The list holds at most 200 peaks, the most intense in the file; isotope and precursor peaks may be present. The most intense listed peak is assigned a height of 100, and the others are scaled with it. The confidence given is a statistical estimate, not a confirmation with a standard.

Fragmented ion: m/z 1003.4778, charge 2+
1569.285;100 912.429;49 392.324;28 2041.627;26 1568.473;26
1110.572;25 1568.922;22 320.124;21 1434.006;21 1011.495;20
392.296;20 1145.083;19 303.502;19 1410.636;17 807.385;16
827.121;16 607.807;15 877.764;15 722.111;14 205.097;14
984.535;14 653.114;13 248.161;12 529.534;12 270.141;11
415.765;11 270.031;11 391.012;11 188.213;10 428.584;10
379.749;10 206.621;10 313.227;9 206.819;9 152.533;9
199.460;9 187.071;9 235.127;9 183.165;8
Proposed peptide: GFDAFMNIVVSDAYEVTK, probability 90%
Mods: none
Molecular formula: C91H136N20O29S
Calculated mass: 2004.9503 Da
Precursor mass error: -4.6 ppm
Share of listed intensity explained: 22%
Bond coverage: 6 of 17
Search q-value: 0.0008
Source protein: Small nuclear ribonucleoprotein G (G4VI89)
Location: 33-50
Observed mass: 2004.941 Da
Peak assignments: 205.097 [b(2)+] | 248.161 [y(2)+] | 320.124 [b(3)+] | 807.385 [y(7)-H2O+] | 912.429 [y(8)+] | 1011.495 [y(9)+] | 1110.572 [y(10)+]

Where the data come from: The material is from Schistosoma mansoni. Recorded for this sample: material: esophageal fragment; time: adult, 45 days after mouse infection. The protein sample was treated with trypsin for digestion.